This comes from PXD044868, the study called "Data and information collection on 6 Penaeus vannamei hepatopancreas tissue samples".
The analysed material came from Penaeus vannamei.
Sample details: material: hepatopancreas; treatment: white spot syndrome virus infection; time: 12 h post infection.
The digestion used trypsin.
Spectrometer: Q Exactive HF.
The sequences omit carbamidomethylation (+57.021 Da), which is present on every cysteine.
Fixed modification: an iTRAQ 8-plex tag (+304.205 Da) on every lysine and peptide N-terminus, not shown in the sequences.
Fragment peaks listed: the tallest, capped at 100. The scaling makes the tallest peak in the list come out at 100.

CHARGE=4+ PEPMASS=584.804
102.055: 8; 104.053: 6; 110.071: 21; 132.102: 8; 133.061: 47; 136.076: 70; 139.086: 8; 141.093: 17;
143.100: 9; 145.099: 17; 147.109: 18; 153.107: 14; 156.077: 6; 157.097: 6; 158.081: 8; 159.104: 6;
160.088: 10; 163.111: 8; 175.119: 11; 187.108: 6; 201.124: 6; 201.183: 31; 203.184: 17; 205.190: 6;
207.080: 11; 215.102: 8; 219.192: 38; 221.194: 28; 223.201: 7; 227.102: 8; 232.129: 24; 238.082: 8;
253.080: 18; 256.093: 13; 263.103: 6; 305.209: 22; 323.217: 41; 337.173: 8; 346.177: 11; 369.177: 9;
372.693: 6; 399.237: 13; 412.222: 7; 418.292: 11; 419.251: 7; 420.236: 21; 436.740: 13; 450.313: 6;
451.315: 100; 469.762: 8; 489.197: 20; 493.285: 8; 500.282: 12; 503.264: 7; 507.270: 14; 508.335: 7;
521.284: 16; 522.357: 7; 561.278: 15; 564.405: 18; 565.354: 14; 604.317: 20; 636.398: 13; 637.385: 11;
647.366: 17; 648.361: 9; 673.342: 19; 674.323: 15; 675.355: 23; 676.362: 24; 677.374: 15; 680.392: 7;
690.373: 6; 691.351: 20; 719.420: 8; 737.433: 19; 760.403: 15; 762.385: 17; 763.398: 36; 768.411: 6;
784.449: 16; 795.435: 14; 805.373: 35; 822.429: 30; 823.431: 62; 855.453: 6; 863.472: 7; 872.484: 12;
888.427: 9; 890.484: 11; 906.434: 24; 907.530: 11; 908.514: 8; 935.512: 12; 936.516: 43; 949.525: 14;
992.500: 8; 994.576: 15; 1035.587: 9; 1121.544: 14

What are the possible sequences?
STFQSHEPEFDYLK
Confidence in the match: 99%
Not ruled out: none

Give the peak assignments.
102.055: imm. E
110.071: imm. H
136.076: imm. Y
305.209: intact tag
451.315: y1
493.285: b2
561.278: b7²⁺
564.405: y2
674.323: b9²⁺
768.411: b4
805.373: b11²⁺
855.453: b5
992.500: b6
1121.544: b7

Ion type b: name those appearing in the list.
b2, b4, b5, b6, b7, b9 and b11.

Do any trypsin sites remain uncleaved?
There are none.